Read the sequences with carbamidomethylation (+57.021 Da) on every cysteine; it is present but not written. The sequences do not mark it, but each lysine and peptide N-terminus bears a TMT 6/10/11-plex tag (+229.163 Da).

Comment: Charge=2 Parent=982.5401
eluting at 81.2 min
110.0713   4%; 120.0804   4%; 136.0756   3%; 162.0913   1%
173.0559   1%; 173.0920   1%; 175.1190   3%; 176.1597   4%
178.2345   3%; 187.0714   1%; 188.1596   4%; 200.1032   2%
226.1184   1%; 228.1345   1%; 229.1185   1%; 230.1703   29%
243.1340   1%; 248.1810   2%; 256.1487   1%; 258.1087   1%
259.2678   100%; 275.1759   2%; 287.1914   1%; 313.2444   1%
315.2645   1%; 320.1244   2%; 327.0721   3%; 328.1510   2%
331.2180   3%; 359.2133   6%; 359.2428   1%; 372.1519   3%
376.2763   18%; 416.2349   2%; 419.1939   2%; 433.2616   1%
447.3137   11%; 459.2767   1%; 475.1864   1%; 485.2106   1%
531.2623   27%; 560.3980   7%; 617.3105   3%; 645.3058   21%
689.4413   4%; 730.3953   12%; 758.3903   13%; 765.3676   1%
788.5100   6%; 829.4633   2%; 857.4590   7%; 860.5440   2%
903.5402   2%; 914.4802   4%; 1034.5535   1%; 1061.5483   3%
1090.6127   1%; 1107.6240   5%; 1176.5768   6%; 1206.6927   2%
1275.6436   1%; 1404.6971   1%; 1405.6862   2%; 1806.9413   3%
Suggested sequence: EGDNIVGFDVELAK [99%]
Formula: C82[13C]8H144N18[15N]2O28 | Monoisotopic mass: 1963.0668 Da | Bond coverage: 13 of 13
Fragment ions:
immonium F: 120.0804
int(GD): 173.0559
int(NI): 228.1345
int(VE): 229.1185
intact tag: 230.1703
int(EL): 243.1340
int(GFD): 320.1244
a1: 331.2180
b1: 359.2133
y1: 376.2763
b2: 416.2349
int(VGFD): 419.1939
y2: 447.3137
b3: 531.2623
y3: 560.3980
a4: 617.3105
b4: 645.3058
y4: 689.4413
a5: 730.3953
b5: 758.3903
y5: 788.5100
a6: 829.4633
b6: 857.4590
y6: 903.5402
b7: 914.4802
b8: 1061.5483
y8: 1107.6240
b9: 1176.5768
y9: 1206.6927
b10: 1275.6436
b11: 1404.6971

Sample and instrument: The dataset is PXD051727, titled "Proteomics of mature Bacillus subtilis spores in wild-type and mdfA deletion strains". Organism of origin: Bacillus subtilis PY79. Conditions of this sample: strain: PY79; material: mature spores; extract: high pH reversed-phase peptide fraction; fraction: 2. The proteins had been digested by trypsin. The spectra were recorded on Orbitrap Fusion.